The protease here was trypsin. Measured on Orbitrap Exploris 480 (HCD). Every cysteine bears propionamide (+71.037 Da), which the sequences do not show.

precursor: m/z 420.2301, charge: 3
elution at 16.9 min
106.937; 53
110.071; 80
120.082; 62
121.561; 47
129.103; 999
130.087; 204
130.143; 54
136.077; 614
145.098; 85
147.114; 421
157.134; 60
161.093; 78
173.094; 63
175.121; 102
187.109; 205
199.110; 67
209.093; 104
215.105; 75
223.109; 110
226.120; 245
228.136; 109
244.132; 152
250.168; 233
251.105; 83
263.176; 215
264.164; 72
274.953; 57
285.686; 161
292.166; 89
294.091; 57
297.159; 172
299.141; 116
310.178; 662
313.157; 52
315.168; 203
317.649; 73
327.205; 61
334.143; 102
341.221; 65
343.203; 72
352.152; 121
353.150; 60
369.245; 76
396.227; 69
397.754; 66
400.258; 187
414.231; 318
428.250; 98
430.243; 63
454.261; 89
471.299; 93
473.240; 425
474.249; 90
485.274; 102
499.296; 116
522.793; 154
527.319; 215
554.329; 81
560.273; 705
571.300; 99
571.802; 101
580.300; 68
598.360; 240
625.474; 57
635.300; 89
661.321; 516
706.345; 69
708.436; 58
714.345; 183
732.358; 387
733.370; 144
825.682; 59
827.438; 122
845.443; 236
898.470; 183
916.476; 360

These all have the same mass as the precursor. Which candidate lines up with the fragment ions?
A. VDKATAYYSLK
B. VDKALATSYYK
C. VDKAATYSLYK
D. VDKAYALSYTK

The peptide is VDKALATSYYK (B). Matched fragment ions of the b and y series: 8 for A, 16 for B, 10 for C and 8 for D.

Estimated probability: 99%
Labelled peaks: {"y1-H2O": 129.103, "y1-NH3": 130.087, "imm. Y": 136.077, "internal-AT-CO": 145.098, "y1": 147.114, "internal-AT": 173.094, "a2": 187.109, "b4-NH3^2": 199.110, "b2": 215.105, "internal-SY-CO": 223.109, "internal-DK": 244.132, "internal-SY": 251.105, "b5^2": 264.164, "y2-H2O": 292.166, "y2": 310.178, "internal-DKA": 315.168, "internal-TSY-H2O": 334.143, "b3": 343.203, "internal-TSY": 352.152, "b4-H2O": 396.227, "b4": 414.231, "internal-DKAL": 428.250, "y3": 473.240, "y9^2": 522.793, "b5": 527.319, "y4": 560.273, "y10-H2O^2": 571.300, "y10-H2O^2+i": 571.802, "y10^2": 580.300, "b6": 598.360, "y5": 661.321, "y6-H2O": 714.345, "y6": 732.358, "y7-H2O": 827.438, "y7": 845.443, "y8-H2O": 898.470, "y8": 916.476}